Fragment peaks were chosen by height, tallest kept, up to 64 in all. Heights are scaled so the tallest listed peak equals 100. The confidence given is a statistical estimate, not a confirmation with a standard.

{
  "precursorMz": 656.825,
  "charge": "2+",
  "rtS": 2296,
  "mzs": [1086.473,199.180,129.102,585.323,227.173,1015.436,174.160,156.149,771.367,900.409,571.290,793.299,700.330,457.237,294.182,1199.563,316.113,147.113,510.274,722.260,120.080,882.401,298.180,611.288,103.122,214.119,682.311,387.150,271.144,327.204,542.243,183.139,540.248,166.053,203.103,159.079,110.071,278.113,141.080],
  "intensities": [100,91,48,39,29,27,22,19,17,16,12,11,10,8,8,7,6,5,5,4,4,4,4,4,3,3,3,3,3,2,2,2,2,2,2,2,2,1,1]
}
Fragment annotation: 147.113 y1 +K, 294.182 y2 +F, 571.290 y4 +NY, 700.330 y5 +E, 771.367 y6 +A, 900.409 y7 +E, 1015.436 y8 +D, 1086.473 y9 +A, 1199.563 y10 +I, 227.173 b2 +LI, 129.102 y1-H2O, 882.401 y7-H2O, 199.180 a2, 278.113 int NY, 316.113 int ADE, 387.150 int ADEA, 120.080 immonium F
Putative peptide: LIADEAENYFK, 0.99
PTMs: none
Molecular formula: C60H89N13O20
Intensity explained: 73%
Backbone bonds with an ion: 9 of 10
Residues whose order the peaks leave open: N8-Y9

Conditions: Enzymatic digestion was performed using trypsin.